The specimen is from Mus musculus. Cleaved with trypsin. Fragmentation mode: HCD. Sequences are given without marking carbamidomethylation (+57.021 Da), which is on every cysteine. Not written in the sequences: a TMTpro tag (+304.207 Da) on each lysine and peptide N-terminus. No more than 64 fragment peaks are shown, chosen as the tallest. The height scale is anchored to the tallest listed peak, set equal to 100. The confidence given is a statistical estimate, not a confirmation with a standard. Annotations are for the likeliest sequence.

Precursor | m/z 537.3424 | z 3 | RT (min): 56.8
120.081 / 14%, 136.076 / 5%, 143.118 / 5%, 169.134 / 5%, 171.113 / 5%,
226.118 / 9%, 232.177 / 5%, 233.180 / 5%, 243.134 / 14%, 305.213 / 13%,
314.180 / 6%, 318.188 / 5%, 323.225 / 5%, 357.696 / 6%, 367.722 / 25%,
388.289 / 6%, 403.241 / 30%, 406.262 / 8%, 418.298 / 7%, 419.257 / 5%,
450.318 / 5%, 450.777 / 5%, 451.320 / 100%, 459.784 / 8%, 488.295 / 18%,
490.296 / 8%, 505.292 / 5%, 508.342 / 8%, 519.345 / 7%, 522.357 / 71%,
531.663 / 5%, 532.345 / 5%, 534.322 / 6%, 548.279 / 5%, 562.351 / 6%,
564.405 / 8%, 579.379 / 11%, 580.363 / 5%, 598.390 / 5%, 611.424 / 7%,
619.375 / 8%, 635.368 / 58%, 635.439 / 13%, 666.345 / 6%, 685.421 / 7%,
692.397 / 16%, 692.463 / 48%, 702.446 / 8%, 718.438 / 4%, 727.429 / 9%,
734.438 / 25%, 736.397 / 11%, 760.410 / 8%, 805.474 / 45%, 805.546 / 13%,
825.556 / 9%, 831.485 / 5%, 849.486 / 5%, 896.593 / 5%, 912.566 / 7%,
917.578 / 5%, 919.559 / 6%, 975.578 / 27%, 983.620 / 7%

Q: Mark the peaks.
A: y1 +K 451.320 | y2 +A 522.357 | y3 +L 635.439 | y4 +G 692.463 | y5 +L 805.546 | b1 +T 406.262 | b3 +TQ 635.368 | b4 +V 734.438 | b5 +A 805.474 | b7 +LG 975.578 | precursor-NH3 3+ 531.663 | int VA-CO 143.118 | int VA 171.113 | cleaved tag 305.213

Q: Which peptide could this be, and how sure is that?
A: TTQVALGLAK
Estimated confidence: near certain

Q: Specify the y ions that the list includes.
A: y1, y2, y3, y4 and y5.

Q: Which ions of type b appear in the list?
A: b1, b3, b4, b5 and b7.